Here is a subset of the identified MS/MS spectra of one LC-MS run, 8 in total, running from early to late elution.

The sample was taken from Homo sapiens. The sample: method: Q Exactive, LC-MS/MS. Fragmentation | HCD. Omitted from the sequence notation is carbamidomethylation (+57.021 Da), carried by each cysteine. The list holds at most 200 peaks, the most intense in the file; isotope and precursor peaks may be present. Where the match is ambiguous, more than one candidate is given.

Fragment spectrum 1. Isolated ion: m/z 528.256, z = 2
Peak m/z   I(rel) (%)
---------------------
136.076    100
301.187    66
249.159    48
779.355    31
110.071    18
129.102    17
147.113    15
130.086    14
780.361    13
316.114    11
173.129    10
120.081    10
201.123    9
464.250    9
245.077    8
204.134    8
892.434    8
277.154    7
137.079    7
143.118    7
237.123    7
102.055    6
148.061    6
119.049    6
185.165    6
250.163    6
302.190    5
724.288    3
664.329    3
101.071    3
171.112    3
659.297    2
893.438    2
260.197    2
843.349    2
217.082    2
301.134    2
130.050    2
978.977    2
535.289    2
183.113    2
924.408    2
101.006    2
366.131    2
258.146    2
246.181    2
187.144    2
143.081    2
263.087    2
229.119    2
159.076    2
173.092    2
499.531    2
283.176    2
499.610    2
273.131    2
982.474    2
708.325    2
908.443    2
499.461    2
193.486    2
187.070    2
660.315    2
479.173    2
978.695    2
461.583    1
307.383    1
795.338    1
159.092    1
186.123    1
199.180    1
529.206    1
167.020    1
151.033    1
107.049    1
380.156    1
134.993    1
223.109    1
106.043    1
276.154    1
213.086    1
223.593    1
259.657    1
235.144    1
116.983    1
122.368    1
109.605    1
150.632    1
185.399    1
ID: YLDEAYPGK, 99%
Modified residues: none
Monoisotopic mass: 1054.4971 Da
From protein: Glutathione S-transferase omega-1 (GSTO1, P78417)
Precursor neutral mass: 1054.497 Da
Peak identities: immonium E 102.055, y1-H2O 129.102, y1-NH3 130.086, immonium Y 136.076, immonium Y isotope 137.079, y1 147.113, y2-H2O 186.123, int. LD-CO 201.123, y2 204.134, int. DE-CO 217.082, int. LD 229.119, int. DE 245.077, a2 249.159, a2 isotope 250.163, b2 277.154, y3-H2O 283.176, y3 301.187, y3 isotope 302.190, int. DEA 316.114, y4 464.250, int. DEAY 479.173, y5 535.289, y6 664.329, y7 779.355, y7 isotope 780.361, y8 892.434, y8 isotope 893.438

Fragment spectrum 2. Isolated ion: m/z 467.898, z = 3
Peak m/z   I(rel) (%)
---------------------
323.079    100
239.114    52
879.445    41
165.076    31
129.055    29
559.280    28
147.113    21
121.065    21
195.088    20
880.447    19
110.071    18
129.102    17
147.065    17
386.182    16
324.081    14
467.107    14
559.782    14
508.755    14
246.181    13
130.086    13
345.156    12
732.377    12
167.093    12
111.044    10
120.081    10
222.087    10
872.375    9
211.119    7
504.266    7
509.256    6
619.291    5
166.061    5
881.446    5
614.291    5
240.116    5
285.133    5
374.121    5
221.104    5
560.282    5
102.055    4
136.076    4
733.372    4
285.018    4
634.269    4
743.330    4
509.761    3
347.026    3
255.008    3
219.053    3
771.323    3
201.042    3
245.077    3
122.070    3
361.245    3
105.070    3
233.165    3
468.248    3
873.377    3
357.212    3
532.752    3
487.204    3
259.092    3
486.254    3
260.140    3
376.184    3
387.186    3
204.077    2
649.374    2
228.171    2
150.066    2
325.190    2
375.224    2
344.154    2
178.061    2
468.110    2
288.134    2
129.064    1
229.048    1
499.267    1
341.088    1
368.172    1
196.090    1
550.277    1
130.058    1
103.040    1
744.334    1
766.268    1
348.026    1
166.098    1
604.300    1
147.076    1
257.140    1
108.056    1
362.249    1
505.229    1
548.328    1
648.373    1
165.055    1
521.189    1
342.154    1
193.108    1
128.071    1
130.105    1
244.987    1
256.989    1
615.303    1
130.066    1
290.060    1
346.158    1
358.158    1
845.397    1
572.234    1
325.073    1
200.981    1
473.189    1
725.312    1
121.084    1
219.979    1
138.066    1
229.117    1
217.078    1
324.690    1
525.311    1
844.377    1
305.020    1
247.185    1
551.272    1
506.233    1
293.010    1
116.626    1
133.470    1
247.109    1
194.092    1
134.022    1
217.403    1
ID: [Acetyl]-LETHFLDEEVK, 90%
Modified residues: acetylation on the N-terminus
Monoisotopic mass: 1400.6824 Da
From protein: Ferritin light chain (FTL, P02792)
Precursor neutral mass: 1400.672 Da
Peak identities: immonium E 102.055, immonium H 110.071, immonium F 120.081, immonium F isotope 121.084, y1-H2O 129.102, y1-NH3 130.086, y1 147.113, y2-H2O 228.171, y2 246.181, y2 isotope 247.185, y3-H2O 357.212, int. LDE 358.158, int. THF-H2O 368.172, int. DEE 374.121, y3 375.224, int. FLD 376.184, int. THF 386.182, int. THF isotope 387.186, int. DEEV 473.189, y4-H2O 486.254, int. LDEE 487.204, int. THFL 499.267, y4 504.266, int. FLDE 505.229, int. FLDE isotope 506.233, y8++ 508.755, y8++ isotope 509.256, y8++ 2nd isotope 509.761, y9-H2O++ 550.277, y9++ 559.280, y9++ isotope 559.782, y9++ 2nd isotope 560.282, y5 619.291, y6 732.377, y7 879.445, y7 isotope 880.447, y7 2nd isotope 881.446

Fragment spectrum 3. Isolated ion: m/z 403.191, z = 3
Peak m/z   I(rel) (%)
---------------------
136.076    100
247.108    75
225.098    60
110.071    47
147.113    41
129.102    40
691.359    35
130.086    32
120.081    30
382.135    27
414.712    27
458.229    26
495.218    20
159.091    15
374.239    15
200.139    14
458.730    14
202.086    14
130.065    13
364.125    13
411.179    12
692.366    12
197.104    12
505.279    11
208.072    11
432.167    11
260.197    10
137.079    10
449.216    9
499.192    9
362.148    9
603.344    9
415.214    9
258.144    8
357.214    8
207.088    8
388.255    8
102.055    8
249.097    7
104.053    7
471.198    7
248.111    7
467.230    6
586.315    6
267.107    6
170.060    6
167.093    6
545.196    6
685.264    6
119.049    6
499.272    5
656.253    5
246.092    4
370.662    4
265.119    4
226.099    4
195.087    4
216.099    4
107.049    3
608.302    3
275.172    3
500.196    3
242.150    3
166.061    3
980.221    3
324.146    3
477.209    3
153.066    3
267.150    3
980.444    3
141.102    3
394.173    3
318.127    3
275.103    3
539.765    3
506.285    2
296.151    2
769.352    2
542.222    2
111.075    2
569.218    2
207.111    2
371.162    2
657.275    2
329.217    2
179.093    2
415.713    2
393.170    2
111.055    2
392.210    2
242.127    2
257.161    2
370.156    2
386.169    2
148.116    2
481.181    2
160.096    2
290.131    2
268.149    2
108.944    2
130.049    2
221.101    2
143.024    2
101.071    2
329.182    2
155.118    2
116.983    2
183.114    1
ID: EYSHWMNIK, 99%
Modified residues: none
Monoisotopic mass: 1206.5492 Da
From protein: UDP-glucuronosyltransferase 2B7 (UGT2B7, P16662)
Precursor neutral mass: 1206.551 Da
Peak identities: a1 102.055, immonium M 104.053, immonium H 110.071, immonium H isotope 111.075, y1-H2O 129.102, y1-NH3 130.086, immonium Y 136.076, immonium Y isotope 137.079, y1 147.113, y1 isotope 148.116, immonium W 159.091, immonium W isotope 160.096, int. SH-CO 197.104, int. SH-H2O 207.088, int. SH 225.098, int. SH isotope 226.099, int. MN 246.092, y2 260.197, a2 265.119, b2-H2O 275.103, int. WM-CO 290.131, int. HW-CO 296.151, int. WM 318.127, int. HW 324.146, y3-NH3 357.214, y3 374.239, int. SHW-H2O 393.170, int. SHW 411.179, y6++ 414.712, y6++ isotope 415.214, y6++ 2nd isotope 415.713, int. WMN 432.167, y7++ 458.229, y7++ isotope 458.730, b4-H2O 499.192, b4-H2O isotope 500.196, y4 505.279, y4 isotope 506.285, y8++ 539.765, int. SHWM 542.222, y5 691.359, y5 isotope 692.366

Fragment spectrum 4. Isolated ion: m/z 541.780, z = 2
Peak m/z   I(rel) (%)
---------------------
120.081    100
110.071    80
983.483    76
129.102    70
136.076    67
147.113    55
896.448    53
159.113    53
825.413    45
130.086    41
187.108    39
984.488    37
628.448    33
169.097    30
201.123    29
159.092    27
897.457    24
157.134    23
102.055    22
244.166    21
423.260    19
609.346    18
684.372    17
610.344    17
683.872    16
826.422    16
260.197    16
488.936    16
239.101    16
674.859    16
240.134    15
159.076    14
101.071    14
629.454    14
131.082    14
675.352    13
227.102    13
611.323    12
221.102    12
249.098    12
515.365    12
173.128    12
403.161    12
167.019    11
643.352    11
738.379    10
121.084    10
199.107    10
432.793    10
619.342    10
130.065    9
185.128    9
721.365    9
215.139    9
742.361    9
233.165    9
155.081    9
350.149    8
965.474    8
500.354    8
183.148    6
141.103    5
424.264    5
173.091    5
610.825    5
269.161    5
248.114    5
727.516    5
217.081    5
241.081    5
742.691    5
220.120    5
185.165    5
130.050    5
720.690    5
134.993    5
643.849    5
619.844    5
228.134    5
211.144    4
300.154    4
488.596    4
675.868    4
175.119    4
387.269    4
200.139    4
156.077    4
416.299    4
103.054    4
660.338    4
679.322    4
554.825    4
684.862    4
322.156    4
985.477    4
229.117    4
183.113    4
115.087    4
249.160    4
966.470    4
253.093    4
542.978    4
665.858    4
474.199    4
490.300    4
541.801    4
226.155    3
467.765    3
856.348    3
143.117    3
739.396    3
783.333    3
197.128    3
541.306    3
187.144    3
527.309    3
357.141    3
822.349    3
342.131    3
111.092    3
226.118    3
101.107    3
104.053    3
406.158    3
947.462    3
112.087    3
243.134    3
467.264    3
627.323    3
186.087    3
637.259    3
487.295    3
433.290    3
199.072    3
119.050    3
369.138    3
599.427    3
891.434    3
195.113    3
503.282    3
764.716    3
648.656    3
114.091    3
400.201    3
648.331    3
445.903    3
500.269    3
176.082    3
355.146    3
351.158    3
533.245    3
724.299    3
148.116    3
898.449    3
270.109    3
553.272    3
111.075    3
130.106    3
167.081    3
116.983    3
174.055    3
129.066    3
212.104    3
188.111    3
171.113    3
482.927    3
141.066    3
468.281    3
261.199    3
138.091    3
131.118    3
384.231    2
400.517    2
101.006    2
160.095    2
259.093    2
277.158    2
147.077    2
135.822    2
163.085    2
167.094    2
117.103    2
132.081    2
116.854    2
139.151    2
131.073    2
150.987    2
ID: VSASEWYLK, 99%
Modified residues: none
Monoisotopic mass: 1081.5444 Da
From protein: 4-hydroxyphenylpyruvate dioxygenase (HPD, P32754)
Precursor neutral mass: 1081.545 Da
Peak identities: immonium K 101.107, immonium E 102.055, y1-H2O 129.102, y1-NH3 130.086, immonium Y 136.076, y1 147.113, y1 isotope 148.116, immonium W 159.092, a2 159.113, immonium W isotope 160.095, b2-H2O 169.097, b2 187.108, b2 isotope 188.111, b3-H2O 240.134, y2 260.197, y2 isotope 261.199, int. SEW 403.161, y3 423.260, y3 isotope 424.264, int. ASEW 474.199, y5 738.379, y6 825.413, y6 isotope 826.422, y7 896.448, y7 isotope 897.457, y8-H2O 965.474, y8-H2O isotope 966.470, y8 983.483, y8 isotope 984.488

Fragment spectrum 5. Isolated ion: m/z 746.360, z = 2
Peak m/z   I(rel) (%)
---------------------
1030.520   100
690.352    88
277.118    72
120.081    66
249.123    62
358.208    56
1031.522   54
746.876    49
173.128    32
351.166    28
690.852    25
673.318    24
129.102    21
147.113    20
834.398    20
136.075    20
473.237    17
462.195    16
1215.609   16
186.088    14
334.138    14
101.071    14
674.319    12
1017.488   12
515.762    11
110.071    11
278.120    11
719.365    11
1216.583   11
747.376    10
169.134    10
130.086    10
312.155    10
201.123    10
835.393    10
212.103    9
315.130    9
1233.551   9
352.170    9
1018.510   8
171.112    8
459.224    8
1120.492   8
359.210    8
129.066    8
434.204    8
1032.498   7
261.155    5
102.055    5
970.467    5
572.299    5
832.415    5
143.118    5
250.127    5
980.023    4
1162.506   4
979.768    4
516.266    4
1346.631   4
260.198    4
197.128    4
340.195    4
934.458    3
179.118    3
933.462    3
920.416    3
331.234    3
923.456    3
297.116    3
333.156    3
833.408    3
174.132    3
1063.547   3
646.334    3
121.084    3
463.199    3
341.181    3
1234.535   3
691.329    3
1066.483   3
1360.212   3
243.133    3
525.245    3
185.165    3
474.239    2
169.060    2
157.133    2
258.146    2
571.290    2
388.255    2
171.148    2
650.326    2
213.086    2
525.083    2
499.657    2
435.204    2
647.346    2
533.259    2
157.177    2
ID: FEGQPVDFVDPNK, 99%
Modified residues: none
Monoisotopic mass: 1490.7042 Da
From protein: Carbamoyl-phosphate synthase [ammonia], mitochondrial (CPS1, P31327)
Precursor neutral mass: 1490.705 Da
Peak identities: immonium Q 101.071, immonium E 102.055, immonium F 120.081, immonium F isotope 121.084, y1-H2O 129.102, y1-NH3 130.086, y1 147.113, int. PV-CO 169.134, int. GQ 186.088, int. PV 197.128, int. PN 212.103, int. DP 213.086, a2 249.123, a2 isotope 250.127, y2 261.155, b2 277.118, b2 isotope 278.120, int. EGQ-H2O 297.116, int. PVD 312.155, int. EGQ 315.130, b3 334.138, y3-H2O 340.195, y3-NH3 341.181, y3 358.208, y3 isotope 359.210, a4 434.204, a4 isotope 435.204, int. PVDF 459.224, b4 462.195, b4 isotope 463.199, y4 473.237, y4 isotope 474.239, y9++ 515.762, y9++ isotope 516.266, y10-NH3++ 571.290, y5 572.299, int. PVDFVD 673.318, int. PVDFVD isotope 674.319, y6 719.365, y7 834.398, b8 920.416, y8 933.462, y8 isotope 934.458, y9 1030.520, y9 isotope 1031.522, y11 1215.609

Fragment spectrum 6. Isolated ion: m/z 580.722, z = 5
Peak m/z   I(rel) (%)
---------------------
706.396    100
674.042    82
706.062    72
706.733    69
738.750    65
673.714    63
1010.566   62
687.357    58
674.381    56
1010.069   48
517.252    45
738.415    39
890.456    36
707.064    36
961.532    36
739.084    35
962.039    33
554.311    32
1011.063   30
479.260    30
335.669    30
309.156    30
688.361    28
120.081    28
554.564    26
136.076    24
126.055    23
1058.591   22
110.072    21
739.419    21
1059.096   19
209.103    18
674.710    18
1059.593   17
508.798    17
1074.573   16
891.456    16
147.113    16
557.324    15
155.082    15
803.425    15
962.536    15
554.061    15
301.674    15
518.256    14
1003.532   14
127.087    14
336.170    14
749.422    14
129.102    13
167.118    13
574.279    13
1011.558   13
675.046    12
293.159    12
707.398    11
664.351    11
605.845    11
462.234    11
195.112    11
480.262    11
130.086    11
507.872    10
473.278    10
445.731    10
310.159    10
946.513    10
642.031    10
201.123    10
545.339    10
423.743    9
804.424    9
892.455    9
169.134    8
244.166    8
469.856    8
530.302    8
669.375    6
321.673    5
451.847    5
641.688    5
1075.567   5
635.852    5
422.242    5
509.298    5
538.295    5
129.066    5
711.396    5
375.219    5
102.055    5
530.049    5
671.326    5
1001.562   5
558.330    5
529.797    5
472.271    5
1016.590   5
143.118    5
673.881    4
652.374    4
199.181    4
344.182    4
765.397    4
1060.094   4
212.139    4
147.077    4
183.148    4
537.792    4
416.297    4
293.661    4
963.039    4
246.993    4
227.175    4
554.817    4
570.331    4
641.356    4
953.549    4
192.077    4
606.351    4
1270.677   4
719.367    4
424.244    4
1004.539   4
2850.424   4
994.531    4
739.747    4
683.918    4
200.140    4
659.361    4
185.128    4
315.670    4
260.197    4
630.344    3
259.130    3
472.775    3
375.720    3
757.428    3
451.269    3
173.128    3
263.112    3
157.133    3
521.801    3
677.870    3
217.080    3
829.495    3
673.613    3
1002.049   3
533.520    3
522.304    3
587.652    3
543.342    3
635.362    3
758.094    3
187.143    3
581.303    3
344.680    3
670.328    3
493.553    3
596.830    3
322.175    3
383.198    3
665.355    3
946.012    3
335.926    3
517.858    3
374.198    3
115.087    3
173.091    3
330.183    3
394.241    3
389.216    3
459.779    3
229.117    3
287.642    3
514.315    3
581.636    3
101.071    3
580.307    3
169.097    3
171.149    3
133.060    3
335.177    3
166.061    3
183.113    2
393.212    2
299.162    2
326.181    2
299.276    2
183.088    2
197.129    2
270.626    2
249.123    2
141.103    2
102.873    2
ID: AHPPNLGPPPPLRVGEPVALSEEERLK, 99%
Modified residues: none
Monoisotopic mass: 2898.5716 Da
From protein: Splicing factor 3B subunit 2 (SF3B2, Q13435)
Precursor neutral mass: 2898.574 Da
Peak identities: immonium E 102.055, immonium H 110.072, int. GP-CO 127.087, y1-H2O 129.102, y1-NH3 130.086, y1 147.113, int. GP 155.082, int. AL-CO 157.133, int. PP-CO 167.118, int. PV-CO 169.134, int. LS-CO 173.128, int. LS-H2O 183.113, int. AL 185.128, int. PP 195.112, int. PV 197.129, y3-NH3++ 200.140, int. LS 201.123, b2 209.103, int. SE 217.080, b5++ 259.130, y2 260.197, int. PPN 309.156, int. PPN isotope 310.159, b6++ 315.670, b7-H2O++ 335.177, b7-NH3++ 335.669, b7-NH3++ isotope 336.170, b7++ 344.182, b7++ isotope 344.680, int. PPPP 389.216, y6-H2O++ 393.212, y3 416.297, int. PPNL 422.242, y7++ 445.731, int. PPNLG 479.260, int. PPNLG isotope 480.262, b5 517.252, b5 isotope 518.256, y9++ 537.792, b11++ 538.295, y4 545.339, b6 630.344, y11++ 635.852, y17+++ 641.356, y17+++ isotope 641.688, int. PLRVGE 652.374, a7 659.361, b7-NH3 670.328, y18+++ 673.714, y18+++ isotope 674.042, y18+++ 2nd isotope 674.381, y18+++ 3rd isotope 674.710, b7 687.357, b7 isotope 688.361, y19+++ 706.062, y19+++ isotope 706.396, y19+++ 2nd isotope 706.733, y19+++ 3rd isotope 707.064, y20+++ 738.415, y20+++ isotope 738.750, y20+++ 2nd isotope 739.084, y20+++ 3rd isotope 739.419, y21+++ 757.428, y6 803.425, y6 isotope 804.424, y7 890.456, y7 isotope 891.456, y7 2nd isotope 892.455, y17++ 961.532, y17++ isotope 962.039, y17++ 2nd isotope 962.536, y17++ 3rd isotope 963.039, y18-NH3++ 1001.562, y8 1003.532, y8 isotope 1004.539, y18++ 1010.069, y18++ isotope 1010.566, y18++ 2nd isotope 1011.063, y18++ 3rd isotope 1011.558, y19++ 1058.591, y19++ isotope 1059.096, y19++ 2nd isotope 1059.593, y19++ 3rd isotope 1060.094, y9 1074.573, y9 isotope 1075.567

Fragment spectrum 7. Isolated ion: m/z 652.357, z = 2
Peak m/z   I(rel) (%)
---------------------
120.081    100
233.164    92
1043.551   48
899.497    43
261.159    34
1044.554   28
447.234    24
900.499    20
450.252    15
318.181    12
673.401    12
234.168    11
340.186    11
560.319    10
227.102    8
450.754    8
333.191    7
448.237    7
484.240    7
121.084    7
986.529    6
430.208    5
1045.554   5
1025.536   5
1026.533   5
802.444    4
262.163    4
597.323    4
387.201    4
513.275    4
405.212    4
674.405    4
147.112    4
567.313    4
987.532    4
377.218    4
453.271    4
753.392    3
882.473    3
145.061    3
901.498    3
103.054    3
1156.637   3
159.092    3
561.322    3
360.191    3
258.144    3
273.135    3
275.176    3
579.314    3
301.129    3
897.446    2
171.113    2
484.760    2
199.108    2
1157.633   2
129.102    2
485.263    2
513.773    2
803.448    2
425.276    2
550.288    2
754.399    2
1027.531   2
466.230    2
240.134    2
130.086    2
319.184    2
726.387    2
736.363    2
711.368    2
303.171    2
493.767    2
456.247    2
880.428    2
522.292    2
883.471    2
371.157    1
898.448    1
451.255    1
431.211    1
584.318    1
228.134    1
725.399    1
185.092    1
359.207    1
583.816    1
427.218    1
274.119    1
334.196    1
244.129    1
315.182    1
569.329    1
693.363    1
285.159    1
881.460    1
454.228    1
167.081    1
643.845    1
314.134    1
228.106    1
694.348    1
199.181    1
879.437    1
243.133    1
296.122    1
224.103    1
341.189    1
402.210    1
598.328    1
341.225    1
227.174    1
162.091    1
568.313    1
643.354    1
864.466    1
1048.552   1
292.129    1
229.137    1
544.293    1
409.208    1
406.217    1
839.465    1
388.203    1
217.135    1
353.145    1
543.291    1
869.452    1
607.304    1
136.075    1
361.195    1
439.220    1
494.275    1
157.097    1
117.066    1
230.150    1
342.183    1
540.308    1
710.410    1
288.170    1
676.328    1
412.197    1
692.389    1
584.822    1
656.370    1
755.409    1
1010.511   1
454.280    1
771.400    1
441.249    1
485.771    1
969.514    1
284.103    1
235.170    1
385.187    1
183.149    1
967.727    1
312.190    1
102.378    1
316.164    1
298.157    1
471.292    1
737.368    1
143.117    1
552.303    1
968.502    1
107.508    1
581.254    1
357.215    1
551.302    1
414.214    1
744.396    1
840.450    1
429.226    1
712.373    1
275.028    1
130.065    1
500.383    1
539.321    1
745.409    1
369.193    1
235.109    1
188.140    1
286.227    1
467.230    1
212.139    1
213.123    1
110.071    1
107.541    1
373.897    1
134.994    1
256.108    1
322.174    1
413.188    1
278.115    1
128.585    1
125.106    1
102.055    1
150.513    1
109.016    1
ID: FLGSPELINWK, 99%
Modified residues: none
Monoisotopic mass: 1302.6972 Da
From protein: Glycine N-acyltransferase (GLYAT, Q6IB77)
Precursor neutral mass: 1302.699 Da
Peak identities: immonium E 102.055, int. GS-CO 117.066, immonium F 120.081, immonium F isotope 121.084, y1-H2O 129.102, y1-NH3 130.086, int. LG-CO 143.117, int. GS 145.061, y1 147.112, int. SP-CO 157.097, immonium W 159.092, int. SP-H2O 167.081, int. LG 171.113, int. SP 185.092, int. PE-CO 199.108, int. LI-CO 199.181, int. PE 227.102, int. LI 227.174, int. PE isotope 228.106, int. IN 228.134, int. IN isotope 229.137, a2 233.164, a2 isotope 234.168, a2 2nd isotope 235.170, int. LGS-H2O 240.134, int. EL 243.133, int. LGS 258.144, b2 261.159, b2 isotope 262.163, int. NW-CO 273.135, int. SPE-H2O 296.122, int. NW 301.129, int. SPE 314.134, y2-H2O 315.182, y2-NH3 316.164, b3 318.181, b3 isotope 319.184, int. PEL-H2O 322.174, y2 333.191, y2 isotope 334.196, int. PEL 340.186, int. PEL isotope 341.189, int. GSPE 371.157, a4 377.218, b4-H2O 387.201, b4-H2O isotope 388.203, b4 405.212, b4 isotope 406.217, int. INW 414.214, int. SPEL 427.218, y3-H2O 429.226, y3-NH3 430.208, y3-NH3 isotope 431.211, y7-H2O++ 441.249, y3 447.234, y3 isotope 448.237, y7++ 450.252, y7++ isotope 450.754, y7++ 2nd isotope 451.255, int. PELI 453.271, y8-H2O++ 484.760, y8-H2O++ isotope 485.263, y8++ 493.767, y9-H2O++ 513.275, y9-H2O++ isotope 513.773, y4-NH3 543.291, y4 560.319, y4 isotope 561.322, int. PELIN 567.313, int. PELIN isotope 568.313, p-H2O++ 643.354, p-NH3++ 643.845, y5-NH3 656.370, y5 673.401, y5 isotope 674.405, b7-H2O 726.387, b7 744.396, int. PELINW 753.392, int. PELINW isotope 754.399, int. PELINW 2nd isotope 755.409, y6 802.444, y6 isotope 803.448, b8-H2O 839.465, y7-NH3 882.473, y7-NH3 isotope 883.471, y7 899.497, y7 isotope 900.499, y7 2nd isotope 901.498, y8 986.529, y8 isotope 987.532, y9-H2O 1025.536, y9-H2O isotope 1026.533, y9-H2O 2nd isotope 1027.531, y9 1043.551, y9 isotope 1044.554, y9 2nd isotope 1045.554, y10 1156.637, y10 isotope 1157.633

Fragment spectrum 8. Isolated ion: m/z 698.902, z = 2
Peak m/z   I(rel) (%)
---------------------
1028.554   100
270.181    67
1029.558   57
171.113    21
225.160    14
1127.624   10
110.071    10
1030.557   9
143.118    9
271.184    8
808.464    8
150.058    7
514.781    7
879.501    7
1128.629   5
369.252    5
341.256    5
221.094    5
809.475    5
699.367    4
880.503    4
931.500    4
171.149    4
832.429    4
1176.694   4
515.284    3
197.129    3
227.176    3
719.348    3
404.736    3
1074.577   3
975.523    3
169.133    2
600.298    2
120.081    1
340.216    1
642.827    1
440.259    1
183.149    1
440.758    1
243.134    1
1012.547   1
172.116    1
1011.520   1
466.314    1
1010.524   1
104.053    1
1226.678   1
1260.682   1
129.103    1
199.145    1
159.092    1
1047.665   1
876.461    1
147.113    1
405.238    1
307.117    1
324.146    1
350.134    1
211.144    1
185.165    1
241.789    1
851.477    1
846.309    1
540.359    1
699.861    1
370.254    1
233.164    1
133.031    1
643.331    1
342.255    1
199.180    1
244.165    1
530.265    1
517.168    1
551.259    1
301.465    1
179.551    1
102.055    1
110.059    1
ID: GLVVPVIRNVEAM, 99%
Modified residues: none
Monoisotopic mass: 1395.7908 Da
From protein: Dihydrolipoyllysine-residue succinyltransferase component of 2-oxoglutarate dehydrogenase complex, mitochondrial (DLST, P36957)
Precursor neutral mass: 1395.789 Da
Peak identities: immonium E 102.055, immonium M 104.053, a2 143.118, y1 150.058, int. VP-CO 169.133, b2 171.113, int. VV-CO 171.149, b2 isotope 172.116, int. VP 197.129, int. VV 199.145, y2 221.094, b3 270.181, b3 isotope 271.184, a4 341.256, a4 isotope 342.255, y3 350.134, b4 369.252, b4 isotope 370.254, int. PVIR 466.314, y9++ 514.781, y9++ isotope 515.284, y6 719.348, y7 832.429, y8 931.500, y9-NH3 1011.520, y9 1028.554, y9 isotope 1029.558, y9 2nd isotope 1030.557, b10 1047.665, y10 1127.624, y10 isotope 1128.629, b11 1176.694, y11 1226.678